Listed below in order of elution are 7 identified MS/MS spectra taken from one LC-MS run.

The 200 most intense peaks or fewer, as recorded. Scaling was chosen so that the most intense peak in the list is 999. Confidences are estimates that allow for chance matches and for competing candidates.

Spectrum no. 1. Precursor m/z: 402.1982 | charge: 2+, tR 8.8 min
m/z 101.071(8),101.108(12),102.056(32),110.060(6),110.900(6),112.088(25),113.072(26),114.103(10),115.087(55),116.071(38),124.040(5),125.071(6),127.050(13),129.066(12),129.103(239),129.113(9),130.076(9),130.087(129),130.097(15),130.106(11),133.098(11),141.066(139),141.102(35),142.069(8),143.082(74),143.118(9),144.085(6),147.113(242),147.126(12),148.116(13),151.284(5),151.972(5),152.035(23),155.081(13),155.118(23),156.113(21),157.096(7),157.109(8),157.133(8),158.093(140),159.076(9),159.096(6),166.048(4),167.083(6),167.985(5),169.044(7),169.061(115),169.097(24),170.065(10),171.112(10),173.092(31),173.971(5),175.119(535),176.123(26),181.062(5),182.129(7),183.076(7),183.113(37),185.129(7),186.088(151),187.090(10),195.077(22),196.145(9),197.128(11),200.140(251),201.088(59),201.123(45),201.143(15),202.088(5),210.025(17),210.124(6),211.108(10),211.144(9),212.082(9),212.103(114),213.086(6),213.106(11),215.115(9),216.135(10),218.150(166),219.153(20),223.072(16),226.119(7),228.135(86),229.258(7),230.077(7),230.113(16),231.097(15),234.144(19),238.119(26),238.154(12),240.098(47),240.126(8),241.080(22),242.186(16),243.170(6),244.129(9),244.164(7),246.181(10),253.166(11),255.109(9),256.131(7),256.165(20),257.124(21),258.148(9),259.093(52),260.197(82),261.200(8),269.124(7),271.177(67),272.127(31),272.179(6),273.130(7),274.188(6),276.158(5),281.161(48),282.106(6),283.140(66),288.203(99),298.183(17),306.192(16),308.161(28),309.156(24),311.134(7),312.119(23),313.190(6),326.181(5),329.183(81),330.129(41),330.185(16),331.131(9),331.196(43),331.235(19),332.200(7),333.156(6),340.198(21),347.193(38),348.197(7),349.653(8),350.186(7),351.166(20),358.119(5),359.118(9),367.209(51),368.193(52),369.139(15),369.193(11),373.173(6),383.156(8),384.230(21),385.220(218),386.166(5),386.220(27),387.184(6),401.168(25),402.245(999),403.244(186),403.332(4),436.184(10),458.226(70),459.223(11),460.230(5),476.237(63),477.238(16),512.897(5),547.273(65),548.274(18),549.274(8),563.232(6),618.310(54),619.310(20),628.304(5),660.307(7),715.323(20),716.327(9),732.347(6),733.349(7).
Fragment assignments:
147.113	y(1) +K
218.150	y(2) +A
347.193	y(3) +E
476.237	y(4) +E
547.273	y(5) +A
618.310	y(6) +A
732.347	y(7) +N
186.088	b(2) +AN
257.124	b(3) +A
129.103	y(1)-H2O
130.087	y(1)-NH3
200.140	y(2)-H2O
201.123	y(2)-NH3
329.183	y(3)-H2O
458.226	y(4)-H2O
715.323	y(7)-NH3
169.061	b(2)-NH3
240.098	b(3)-NH3
311.134	b(4)-NH3
158.093	a(2)
272.127	internal AAE
312.119	internal AEE-H2O
330.129	internal AEE
386.166	internal NAAE
401.168	internal AAEE
101.108	immonium K
102.056	immonium E
148.116	y(1) isotope
159.096	a(2) isotope
170.065	b(2)-NH3 isotope
187.090	b(2) isotope
201.143	y(2)-H2O isotope
219.153	y(2) isotope
273.130	internal AAE isotope
330.185	y(3)-H2O isotope
331.131	internal AEE isotope
348.197	y(3) isotope
477.238	y(4) isotope
548.274	y(5) isotope
549.274	y(5) 2nd isotope
619.310	y(6) isotope
716.327	y(7)-NH3 isotope
Peptide call: ANAAEEAK - confident, 99%

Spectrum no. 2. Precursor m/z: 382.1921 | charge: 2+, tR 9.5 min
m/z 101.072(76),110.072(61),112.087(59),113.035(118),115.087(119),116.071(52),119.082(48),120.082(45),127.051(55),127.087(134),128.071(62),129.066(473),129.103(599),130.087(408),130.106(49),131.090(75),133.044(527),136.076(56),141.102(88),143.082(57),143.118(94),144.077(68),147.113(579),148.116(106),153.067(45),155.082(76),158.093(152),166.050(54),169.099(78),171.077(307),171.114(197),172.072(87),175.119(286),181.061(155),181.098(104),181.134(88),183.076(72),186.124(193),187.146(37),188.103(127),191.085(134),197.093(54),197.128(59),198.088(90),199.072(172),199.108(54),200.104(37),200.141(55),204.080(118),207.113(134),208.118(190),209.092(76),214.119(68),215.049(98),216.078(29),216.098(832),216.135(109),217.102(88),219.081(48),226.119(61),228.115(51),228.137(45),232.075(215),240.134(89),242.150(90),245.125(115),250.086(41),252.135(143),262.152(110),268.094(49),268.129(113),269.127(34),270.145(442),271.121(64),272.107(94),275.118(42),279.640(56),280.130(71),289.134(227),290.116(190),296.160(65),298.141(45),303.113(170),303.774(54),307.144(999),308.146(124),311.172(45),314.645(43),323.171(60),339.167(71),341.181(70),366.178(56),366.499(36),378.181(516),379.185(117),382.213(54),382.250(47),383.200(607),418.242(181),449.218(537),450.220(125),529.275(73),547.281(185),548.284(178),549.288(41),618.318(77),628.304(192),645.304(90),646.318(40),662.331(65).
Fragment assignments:
147.113	y(1) +K
307.144	y(2) +C[Carbamidomethyl]
378.181	y(3) +A
449.218	y(4) +A
662.331	y(6) +NV
216.098	b(2) +TN
129.103	y(1)-H2O
130.087	y(1)-NH3
289.134	y(2)-H2O
290.116	y(2)-NH3
645.304	y(6)-NH3
198.088	b(2)-H2O
199.072	b(2)-NH3
298.141	b(3)-NH3
188.103	a(2)
242.150	internal VAA
303.113	internal AAC[Carbamidomethyl]
133.044	immonium C(cam)
130.106	y(1)-H2O isotope
131.090	y(1)-NH3 isotope
148.116	y(1) isotope
217.102	b(2) isotope
308.146	y(2) isotope
379.185	y(3) isotope
450.220	y(4) isotope
Peptide call: TNVAAC[Carbamidomethyl]K - confident, 99%

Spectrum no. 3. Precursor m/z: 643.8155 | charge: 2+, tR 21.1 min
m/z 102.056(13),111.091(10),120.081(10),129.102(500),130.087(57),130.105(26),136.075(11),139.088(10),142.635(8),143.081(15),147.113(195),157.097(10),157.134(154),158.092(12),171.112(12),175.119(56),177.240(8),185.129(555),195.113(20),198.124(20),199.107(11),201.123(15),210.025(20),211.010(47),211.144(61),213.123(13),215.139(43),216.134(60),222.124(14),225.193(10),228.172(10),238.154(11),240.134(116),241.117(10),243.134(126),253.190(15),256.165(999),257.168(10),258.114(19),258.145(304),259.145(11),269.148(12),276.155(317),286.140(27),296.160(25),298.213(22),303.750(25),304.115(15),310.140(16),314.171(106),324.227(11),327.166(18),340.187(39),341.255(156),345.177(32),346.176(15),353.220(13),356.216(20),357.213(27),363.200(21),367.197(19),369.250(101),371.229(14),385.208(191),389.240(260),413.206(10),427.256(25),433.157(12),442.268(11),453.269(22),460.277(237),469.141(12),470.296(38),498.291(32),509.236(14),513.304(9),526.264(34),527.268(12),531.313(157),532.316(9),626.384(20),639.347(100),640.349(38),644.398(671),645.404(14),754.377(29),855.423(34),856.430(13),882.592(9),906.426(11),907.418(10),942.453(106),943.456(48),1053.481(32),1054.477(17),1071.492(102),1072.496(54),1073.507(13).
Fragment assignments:
175.119	y(1) +R
363.200	y(3) +ST
526.264	y(4) +Y
639.347	y(5) +I
754.377	y(6) +D
855.423	y(7) +T
942.453	y(8) +S
1071.492	y(9) +E
216.134	b(2) +SK
345.177	b(3) +E
158.092	y(1)-NH3
346.176	y(3)-NH3
509.236	y(4)-NH3
1053.481	y(9)-H2O
198.124	b(2)-H2O
199.107	b(2)-NH3
327.166	b(3)-H2O
906.426	b(8)-H2O
102.056	immonium E
136.075	immonium Y
527.268	y(4) isotope
640.349	y(5) isotope
856.430	y(7) isotope
943.456	y(8) isotope
1054.477	y(9)-H2O isotope
1072.496	y(9) isotope
1073.507	y(9) 2nd isotope
Peptide call: SKESTDIYSTR - fairly confident, 90%

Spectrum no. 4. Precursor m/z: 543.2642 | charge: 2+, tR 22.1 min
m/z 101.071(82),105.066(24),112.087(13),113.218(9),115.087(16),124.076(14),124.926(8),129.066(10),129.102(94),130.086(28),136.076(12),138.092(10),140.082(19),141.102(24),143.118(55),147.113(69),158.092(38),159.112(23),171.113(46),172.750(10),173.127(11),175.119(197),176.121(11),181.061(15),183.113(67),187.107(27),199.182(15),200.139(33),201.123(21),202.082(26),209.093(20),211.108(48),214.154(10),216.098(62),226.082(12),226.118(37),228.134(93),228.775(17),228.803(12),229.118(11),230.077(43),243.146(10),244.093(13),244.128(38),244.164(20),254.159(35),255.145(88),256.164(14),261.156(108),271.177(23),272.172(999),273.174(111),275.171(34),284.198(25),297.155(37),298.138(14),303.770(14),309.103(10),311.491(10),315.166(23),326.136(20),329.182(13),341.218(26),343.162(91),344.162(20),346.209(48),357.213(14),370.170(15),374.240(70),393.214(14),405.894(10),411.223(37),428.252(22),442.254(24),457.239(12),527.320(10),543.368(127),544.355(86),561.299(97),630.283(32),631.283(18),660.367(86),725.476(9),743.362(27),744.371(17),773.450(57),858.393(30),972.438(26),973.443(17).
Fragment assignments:
175.119	y(1) +R
272.172	y(2) +P
630.283	y(5) +NED
743.362	y(6) +L
858.393	y(7) +D
972.438	y(8) +N
228.134	b(2) +IN
343.162	b(3) +D
158.092	y(1)-NH3
254.159	y(2)-H2O
255.145	y(2)-NH3
370.170	y(3)-NH3
211.108	b(2)-NH3
326.136	b(3)-NH3
200.139	a(2)
315.166	a(3)
201.123	internal DL-CO
202.082	internal ND-CO
216.098	internal NE-CO
226.082	internal NE-H2O
229.118	internal DL
230.077	internal ND
244.093	internal NE
112.087	immonium R-NH3
176.121	y(1) isotope
273.174	y(2) isotope
344.162	b(3) isotope
631.283	y(5) isotope
744.371	y(6) isotope
973.443	y(8) isotope
Peptide call: INDLNEDPR - confident, 99%

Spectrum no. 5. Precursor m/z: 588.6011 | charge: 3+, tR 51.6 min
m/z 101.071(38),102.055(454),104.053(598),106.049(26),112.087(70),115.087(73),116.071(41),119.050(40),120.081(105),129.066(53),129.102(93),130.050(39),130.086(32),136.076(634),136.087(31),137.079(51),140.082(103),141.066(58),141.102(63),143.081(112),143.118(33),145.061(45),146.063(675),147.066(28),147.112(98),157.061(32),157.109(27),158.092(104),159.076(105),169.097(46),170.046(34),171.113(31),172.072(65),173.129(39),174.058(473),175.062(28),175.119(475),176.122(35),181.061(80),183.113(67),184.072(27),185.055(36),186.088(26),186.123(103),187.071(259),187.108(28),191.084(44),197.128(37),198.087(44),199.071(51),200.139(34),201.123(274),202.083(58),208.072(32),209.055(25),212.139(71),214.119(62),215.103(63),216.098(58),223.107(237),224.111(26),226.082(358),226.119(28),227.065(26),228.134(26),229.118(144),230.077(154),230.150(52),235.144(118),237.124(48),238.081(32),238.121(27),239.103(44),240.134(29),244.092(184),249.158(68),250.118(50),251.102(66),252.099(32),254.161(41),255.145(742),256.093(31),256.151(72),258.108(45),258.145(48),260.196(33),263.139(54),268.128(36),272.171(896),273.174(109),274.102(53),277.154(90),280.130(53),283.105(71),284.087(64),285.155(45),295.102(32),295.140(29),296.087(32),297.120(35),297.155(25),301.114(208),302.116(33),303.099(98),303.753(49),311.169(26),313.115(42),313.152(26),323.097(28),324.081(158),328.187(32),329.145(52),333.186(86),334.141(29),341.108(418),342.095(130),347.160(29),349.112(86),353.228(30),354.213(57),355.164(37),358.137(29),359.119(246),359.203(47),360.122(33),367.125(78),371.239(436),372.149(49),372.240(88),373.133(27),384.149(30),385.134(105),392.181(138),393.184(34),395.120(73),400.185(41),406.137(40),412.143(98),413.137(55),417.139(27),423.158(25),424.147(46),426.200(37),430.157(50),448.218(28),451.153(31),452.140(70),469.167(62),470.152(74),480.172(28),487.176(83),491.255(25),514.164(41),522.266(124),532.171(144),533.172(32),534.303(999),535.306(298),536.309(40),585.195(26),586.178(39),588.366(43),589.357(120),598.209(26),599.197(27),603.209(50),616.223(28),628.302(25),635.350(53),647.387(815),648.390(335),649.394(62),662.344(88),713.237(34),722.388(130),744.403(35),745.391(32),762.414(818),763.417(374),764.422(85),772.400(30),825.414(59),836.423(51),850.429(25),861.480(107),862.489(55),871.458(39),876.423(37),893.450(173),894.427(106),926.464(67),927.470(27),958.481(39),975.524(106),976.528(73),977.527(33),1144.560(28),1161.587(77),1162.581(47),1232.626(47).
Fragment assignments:
175.119	y(1) +R
272.171	y(2) +P
371.239	y(3) +V
186.123	y(3) 2+
534.303	y(4) +Y
647.387	y(5) +L
762.414	y(6) +D
861.480	y(7) +V
975.524	y(8) +N
1161.587	y(10) +GE
1232.626	y(11) +A
174.058	b(1) +[Acetyl]-M
303.099	b(2) +E
417.139	b(3) +N
532.171	b(4) +D
603.209	b(5) +A
157.109	y(1)-H2O
158.092	y(1)-NH3
254.161	y(2)-H2O
255.145	y(2)-NH3
353.228	y(3)-H2O
354.213	y(3)-NH3
744.403	y(6)-H2O
745.391	y(6)-NH3
1144.560	y(10)-NH3
514.164	b(4)-H2O
585.195	b(5)-H2O
586.178	b(5)-NH3
146.063	a(1)
101.071	internal AG-CO
129.066	internal AG
159.076	internal DA-CO
187.071	internal DA
187.108	internal VD-CO
197.128	internal VP
201.123	internal DL-CO
202.083	internal ND-CO
214.119	internal NV
215.103	internal VD
216.098	internal EN-CO
226.082	internal EN-H2O
229.118	internal DL
230.077	internal ND
235.144	internal YV-CO
244.092	internal EN
249.158	internal LY-CO
258.108	internal AGE
263.139	internal YV
277.154	internal LY
301.114	internal NDA
328.187	internal VDL
329.145	internal NVD
341.108	internal END-H2O
358.137	internal NDAG
359.119	internal END
372.149	internal AGEN
373.133	internal DAGE
392.181	internal DLY
400.185	internal GENV
430.157	internal ENDA
102.055	immonium E
104.053	immonium M
112.087	immonium R-NH3
136.076	immonium Y
137.079	immonium Y isotope
147.066	a(1) isotope
175.062	b(1) isotope
176.122	y(1) isotope
273.174	y(2) isotope
302.116	internal NDA isotope
360.122	internal END isotope
372.240	y(3) isotope
393.184	internal DLY isotope
533.172	b(4) isotope
535.306	y(4) isotope
536.309	y(4) 2nd isotope
648.390	y(5) isotope
649.394	y(5) 2nd isotope
763.417	y(6) isotope
764.422	y(6) 2nd isotope
862.489	y(7) isotope
976.528	y(8) isotope
977.527	y(8) 2nd isotope
1162.581	y(10) isotope
Peptide call: [Acetyl]-MENDAGENVDLYVPR - confident, 99%

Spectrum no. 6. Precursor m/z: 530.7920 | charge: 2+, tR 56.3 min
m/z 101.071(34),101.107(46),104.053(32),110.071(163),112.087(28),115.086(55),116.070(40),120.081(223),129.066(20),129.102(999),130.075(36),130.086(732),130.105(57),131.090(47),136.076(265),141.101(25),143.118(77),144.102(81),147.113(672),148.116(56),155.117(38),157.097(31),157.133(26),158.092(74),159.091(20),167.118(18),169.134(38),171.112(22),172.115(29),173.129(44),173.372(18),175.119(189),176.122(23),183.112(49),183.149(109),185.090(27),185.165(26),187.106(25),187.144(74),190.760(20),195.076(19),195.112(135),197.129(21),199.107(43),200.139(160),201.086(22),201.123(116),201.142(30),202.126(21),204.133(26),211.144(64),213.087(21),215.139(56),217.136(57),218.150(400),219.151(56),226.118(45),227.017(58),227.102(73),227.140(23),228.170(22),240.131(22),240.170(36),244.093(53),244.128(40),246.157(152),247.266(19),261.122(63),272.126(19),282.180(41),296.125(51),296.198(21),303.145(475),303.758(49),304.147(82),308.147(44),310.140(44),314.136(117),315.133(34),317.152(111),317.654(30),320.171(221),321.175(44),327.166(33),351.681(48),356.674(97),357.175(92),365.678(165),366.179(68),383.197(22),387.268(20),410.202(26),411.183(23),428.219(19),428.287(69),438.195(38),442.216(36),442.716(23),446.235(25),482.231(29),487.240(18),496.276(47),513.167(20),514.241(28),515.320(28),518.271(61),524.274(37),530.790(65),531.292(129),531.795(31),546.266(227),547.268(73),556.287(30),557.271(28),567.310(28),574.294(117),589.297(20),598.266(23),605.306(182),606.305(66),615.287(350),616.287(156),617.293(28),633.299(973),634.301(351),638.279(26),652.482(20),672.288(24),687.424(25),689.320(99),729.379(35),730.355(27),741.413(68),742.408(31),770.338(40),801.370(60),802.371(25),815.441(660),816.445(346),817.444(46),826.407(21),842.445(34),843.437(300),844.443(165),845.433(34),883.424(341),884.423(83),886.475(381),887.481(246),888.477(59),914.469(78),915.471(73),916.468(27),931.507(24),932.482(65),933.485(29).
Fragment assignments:
147.113	y(1) +K
218.150	y(2) +A
428.287	y(4) +PL
515.320	y(5) +S
741.413	y(7) +PE
320.171	b(2) +YR
546.266	b(4) +PE
633.299	b(5) +S
317.152	b(5) 2+
730.355	b(6) +P
365.678	b(6) 2+
843.437	b(7) +L
914.469	b(8) +A
129.102	y(1)-H2O
130.086	y(1)-NH3
200.139	y(2)-H2O
201.123	y(2)-NH3
303.145	b(2)-NH3
615.287	b(5)-H2O
308.147	b(5)-H2O 2+
356.674	b(6)-H2O 2+
826.407	b(7)-NH3
518.271	a(4)
605.306	a(5)
815.441	a(7)
886.475	a(8)
530.790	p 2+
157.097	internal SP-CO
183.149	internal PL-CO
185.090	internal SP
199.107	internal PE-CO
211.144	internal PL
227.102	internal PE
282.180	internal PLA
296.125	internal PES-H2O
314.136	internal PES
524.274	internal PESPL
101.107	immonium K
112.087	immonium R-NH3
136.076	immonium Y
130.105	y(1)-H2O isotope
131.090	y(1)-NH3 isotope
148.116	y(1) isotope
201.142	y(2)-H2O isotope
202.126	y(2)-NH3 isotope
219.151	y(2) isotope
304.147	b(2)-NH3 isotope
317.654	b(5) 2+ isotope
321.175	b(2) isotope
357.175	b(6)-H2O 2+ isotope
366.179	b(6) 2+ isotope
547.268	b(4) isotope
606.305	a(5) isotope
616.287	b(5)-H2O isotope
617.293	b(5)-H2O 2nd isotope
634.301	b(5) isotope
816.445	a(7) isotope
817.444	a(7) 2nd isotope
844.443	b(7) isotope
887.481	a(8) isotope
888.477	a(8) 2nd isotope
915.471	b(8) isotope
916.468	b(8) 2nd isotope
Peptide call: YRPESPLAK - confident, 99%

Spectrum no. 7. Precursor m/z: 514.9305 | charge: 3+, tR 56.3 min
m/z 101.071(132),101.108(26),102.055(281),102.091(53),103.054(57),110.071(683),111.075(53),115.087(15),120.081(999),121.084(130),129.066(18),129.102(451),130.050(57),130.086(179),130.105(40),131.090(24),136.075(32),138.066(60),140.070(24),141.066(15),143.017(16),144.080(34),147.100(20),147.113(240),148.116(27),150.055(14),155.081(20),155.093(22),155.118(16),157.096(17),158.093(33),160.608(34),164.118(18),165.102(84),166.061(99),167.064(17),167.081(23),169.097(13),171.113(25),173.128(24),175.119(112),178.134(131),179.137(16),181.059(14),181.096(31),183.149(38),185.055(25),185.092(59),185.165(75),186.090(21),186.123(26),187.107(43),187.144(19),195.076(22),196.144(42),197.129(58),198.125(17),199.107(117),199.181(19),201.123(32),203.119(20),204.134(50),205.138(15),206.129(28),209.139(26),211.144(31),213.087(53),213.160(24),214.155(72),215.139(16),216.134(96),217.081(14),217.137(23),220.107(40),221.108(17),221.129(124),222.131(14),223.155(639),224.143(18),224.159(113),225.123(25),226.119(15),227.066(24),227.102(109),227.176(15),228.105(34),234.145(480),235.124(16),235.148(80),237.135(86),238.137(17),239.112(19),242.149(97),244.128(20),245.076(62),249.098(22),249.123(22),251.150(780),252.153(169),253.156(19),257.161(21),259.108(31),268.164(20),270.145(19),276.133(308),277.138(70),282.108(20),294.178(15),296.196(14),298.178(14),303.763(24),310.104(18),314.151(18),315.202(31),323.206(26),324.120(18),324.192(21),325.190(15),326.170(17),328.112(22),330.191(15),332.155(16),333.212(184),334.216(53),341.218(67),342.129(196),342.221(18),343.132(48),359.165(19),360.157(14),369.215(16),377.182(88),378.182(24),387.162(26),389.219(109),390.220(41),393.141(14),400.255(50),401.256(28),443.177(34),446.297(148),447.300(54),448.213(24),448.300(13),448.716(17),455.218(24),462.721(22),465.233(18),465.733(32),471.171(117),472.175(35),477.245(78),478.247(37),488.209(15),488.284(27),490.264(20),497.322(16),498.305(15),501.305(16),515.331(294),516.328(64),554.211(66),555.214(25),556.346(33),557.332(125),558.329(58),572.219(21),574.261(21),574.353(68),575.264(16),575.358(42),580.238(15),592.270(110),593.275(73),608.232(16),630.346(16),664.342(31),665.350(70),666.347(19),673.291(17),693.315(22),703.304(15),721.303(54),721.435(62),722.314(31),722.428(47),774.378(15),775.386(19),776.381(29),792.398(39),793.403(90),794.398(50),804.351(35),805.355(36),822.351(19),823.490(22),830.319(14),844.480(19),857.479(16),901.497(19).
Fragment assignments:
147.113	y(1) +K
234.145	y(2) +S
333.212	y(3) +V
446.297	y(4) +L
574.353	y(5) +Q
251.150	b(2) +HL
477.245	b(4) +PE
592.270	b(5) +D
129.102	y(1)-H2O
130.086	y(1)-NH3
216.134	y(2)-H2O
315.202	y(3)-H2O
215.139	y(4)-NH3 2+
556.346	y(5)-H2O
557.332	y(5)-NH3
330.191	b(3)-H2O
574.261	b(5)-H2O
703.304	b(6)-H2O
804.351	b(7)-H2O
223.155	a(2)
169.097	internal VS-H2O
183.149	internal LP-CO
185.165	internal LV-CO
187.107	internal VS
199.107	internal PE-CO
211.144	internal LP
213.160	internal LV
214.155	internal QL-CO
217.081	internal ED-CO
221.129	internal TF-CO
227.066	internal ED-H2O
227.102	internal PE
242.149	internal QL
245.076	internal ED
249.123	internal TF
276.133	internal FQ
324.120	internal PED-H2O
341.218	internal QLV
342.129	internal PED
377.182	internal TFQ
389.219	internal FQL
471.171	internal PEDE
488.284	internal FQLV
490.264	internal TFQL
572.219	internal PEDET
101.071	immonium Q
101.108	immonium K
102.055	immonium E
110.071	immonium H
120.081	immonium F
111.075	immonium H isotope
121.084	immonium F isotope
130.105	y(1)-H2O isotope
131.090	y(1)-NH3 isotope
148.116	y(1) isotope
217.137	y(2)-H2O isotope
222.131	internal TF-CO isotope
224.159	a(2) isotope
228.105	internal PE isotope
235.148	y(2) isotope
252.153	b(2) isotope
253.156	b(2) 2nd isotope
277.138	internal FQ isotope
334.216	y(3) isotope
342.221	internal QLV isotope
343.132	internal PED isotope
378.182	internal TFQ isotope
390.220	internal FQL isotope
447.300	y(4) isotope
448.300	y(4) 2nd isotope
472.175	internal PEDE isotope
478.247	b(4) isotope
575.264	b(5)-H2O isotope
575.358	y(5) isotope
593.275	b(5) isotope
805.355	b(7)-H2O isotope
Peptide call: HLPEDETFQLVSK - confident, 99%

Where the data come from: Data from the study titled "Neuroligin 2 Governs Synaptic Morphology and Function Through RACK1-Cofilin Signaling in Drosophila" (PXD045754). Sample species: Drosophila melanogaster. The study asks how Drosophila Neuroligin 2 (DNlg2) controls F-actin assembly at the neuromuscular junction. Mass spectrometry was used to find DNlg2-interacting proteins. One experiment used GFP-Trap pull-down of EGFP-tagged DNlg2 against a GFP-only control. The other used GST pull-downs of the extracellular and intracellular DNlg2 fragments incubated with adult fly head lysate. Protease used: trypsin. The fragmentation method was HCD, and the measurements were made on Q Exactive.